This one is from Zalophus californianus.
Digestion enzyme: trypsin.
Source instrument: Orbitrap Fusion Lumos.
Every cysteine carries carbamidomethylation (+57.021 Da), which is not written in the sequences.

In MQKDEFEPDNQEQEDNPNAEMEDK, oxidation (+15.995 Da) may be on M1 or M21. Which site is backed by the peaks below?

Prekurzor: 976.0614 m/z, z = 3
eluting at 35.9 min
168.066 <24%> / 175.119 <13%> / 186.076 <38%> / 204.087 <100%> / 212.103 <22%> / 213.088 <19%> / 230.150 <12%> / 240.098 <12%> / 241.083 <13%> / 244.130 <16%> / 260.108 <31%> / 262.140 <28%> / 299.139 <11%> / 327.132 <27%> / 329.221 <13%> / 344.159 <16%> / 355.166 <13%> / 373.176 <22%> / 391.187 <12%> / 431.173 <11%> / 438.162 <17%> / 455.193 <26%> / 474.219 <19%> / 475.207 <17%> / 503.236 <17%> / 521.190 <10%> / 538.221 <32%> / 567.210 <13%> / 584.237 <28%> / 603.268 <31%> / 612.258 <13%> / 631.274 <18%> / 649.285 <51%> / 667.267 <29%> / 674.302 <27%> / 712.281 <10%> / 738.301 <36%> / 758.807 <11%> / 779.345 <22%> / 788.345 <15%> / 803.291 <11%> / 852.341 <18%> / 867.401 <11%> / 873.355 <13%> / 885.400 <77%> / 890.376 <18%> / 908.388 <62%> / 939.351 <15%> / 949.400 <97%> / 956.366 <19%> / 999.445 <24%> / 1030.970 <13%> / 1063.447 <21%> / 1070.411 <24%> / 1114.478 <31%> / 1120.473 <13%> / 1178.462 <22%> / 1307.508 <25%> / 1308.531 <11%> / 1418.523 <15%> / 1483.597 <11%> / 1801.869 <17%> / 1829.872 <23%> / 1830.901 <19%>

MQKDEFEPDNQEQEDNPNAEM(+15.99)EDK, with M21 as the site. There is a fit between y6 at 738.301, b7 at 908.388 and y8 at 949.400 and M21, and none between y6 at 738.301, b7 at 908.388 and y8 at 949.400 and M1.

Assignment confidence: near certain
Identified fragments:
244.13	y2-18
260.11	b2
262.14	y2
327.13	internal-PDN
373.18	y3-18
391.19	y3
455.19	internal-PDNQ
474.22	y4-64
475.21	y8^2
503.24	b4
521.19	y4-17
538.22	y4
584.24	internal-PDNQE
603.27	y5-64
667.27	y5
674.30	y6-64
738.30	y6
779.35	b6
788.35	y7-64
852.34	y7
885.40	y8-64
890.38	b7-18
908.39	b7
949.40	y8
999.45	y9-64
1063.45	y9
1114.48	y10-64
1120.47	b9
1178.46	y10
1307.51	y11
1418.52	y12-17